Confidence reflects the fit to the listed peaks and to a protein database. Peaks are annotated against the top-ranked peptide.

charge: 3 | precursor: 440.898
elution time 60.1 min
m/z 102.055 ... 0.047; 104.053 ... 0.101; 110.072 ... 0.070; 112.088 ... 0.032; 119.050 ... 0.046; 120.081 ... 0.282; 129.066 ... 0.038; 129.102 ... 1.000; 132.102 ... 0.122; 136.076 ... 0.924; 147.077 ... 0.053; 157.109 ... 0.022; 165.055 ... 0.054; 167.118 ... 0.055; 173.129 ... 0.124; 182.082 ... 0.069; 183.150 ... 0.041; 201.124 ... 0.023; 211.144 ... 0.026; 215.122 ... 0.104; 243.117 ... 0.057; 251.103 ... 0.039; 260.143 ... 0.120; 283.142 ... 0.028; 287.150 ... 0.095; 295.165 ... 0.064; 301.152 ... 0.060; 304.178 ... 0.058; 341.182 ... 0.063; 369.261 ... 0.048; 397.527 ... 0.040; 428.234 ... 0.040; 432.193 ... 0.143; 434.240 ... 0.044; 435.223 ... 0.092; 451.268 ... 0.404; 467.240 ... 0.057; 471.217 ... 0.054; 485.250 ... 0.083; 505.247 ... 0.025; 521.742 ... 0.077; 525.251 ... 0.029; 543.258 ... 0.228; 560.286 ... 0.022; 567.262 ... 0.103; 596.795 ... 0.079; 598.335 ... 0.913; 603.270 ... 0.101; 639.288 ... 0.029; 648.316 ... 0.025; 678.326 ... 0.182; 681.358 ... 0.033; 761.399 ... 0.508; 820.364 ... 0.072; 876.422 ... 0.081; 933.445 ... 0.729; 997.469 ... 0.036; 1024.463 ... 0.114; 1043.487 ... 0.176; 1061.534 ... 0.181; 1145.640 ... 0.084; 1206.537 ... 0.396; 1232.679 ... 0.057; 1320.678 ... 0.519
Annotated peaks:
- 104.05: Imm-M
- 112.09: Imm-R-NH3
- 120.08: Imm-F
- 132.10: y1
- 136.08: Imm-Y
- 243.12: b2-NH3
- 260.14: b2
- 295.17: y2
- 301.15: int KGD
- 304.18: int FR
- 428.23: b4-NH3
- 432.19: int MKGD
- 434.24: y3-NH3
- 435.22: parent-NH3^3
- 451.27: y3
- 467.24: int YFR
- 505.25: b8-NH3^2
- 543.26: b5-NH3
- 560.29: b5
- 596.80: y9^2
- 598.34: y4
- 761.40: y5
- 876.42: y6
- 933.45: y7
- 1061.53: y8
- 1320.68: parent
First choice: KMKGDYFRYL
Probability correct: 99%
Formula: C62H93N15O15S; Monoisotopic mass: 1319.6696 Da; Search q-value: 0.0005; Order taken from the database: none

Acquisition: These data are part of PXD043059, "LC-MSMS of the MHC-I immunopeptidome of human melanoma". The biological source of the sample is Homo sapiens. Sample conditions: extract: MHC class I immunoprecipitated peptides. These peptides were analyzed without prior protease digestion. Instrument for these spectra: orbitrap.